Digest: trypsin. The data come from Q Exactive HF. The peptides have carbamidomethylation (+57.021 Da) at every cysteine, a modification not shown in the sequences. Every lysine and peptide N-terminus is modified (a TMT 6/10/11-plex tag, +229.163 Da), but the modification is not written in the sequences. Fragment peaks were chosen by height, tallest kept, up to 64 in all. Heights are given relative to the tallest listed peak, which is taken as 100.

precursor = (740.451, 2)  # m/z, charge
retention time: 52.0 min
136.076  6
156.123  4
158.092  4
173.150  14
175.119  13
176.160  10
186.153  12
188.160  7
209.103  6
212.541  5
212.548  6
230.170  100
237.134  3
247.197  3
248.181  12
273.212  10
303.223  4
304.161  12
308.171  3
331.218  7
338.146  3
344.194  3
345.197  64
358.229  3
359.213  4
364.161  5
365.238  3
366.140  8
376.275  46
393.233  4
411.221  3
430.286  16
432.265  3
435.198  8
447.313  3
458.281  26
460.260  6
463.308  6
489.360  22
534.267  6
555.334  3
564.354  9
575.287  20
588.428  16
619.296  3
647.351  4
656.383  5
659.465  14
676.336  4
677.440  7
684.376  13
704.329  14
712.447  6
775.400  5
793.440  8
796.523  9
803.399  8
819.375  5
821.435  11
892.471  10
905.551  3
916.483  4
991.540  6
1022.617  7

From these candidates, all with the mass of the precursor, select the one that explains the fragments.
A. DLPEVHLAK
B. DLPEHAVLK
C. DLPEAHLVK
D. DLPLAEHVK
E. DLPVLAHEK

B: DLPEHAVLK.

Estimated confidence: firm, 99%
Ion assignments: {"230.17": "cleaved tag", "308.17": "int HAV", "338.15": "int EHA", "345.20": "b1", "364.16": "int PEH", "376.28": "y1", "411.22": "b5(2+)", "430.29": "a2", "435.20": "int PEHA", "458.28": "b2", "489.36": "y2", "534.27": "int PEHAV", "555.33": "b3", "588.43": "y3", "647.35": "int PEHAVL", "656.38": "a4", "659.47": "y4", "684.38": "b4", "793.44": "a5", "796.52": "y5", "821.44": "b5", "892.47": "b6", "991.54": "b7", "1022.62": "y7"}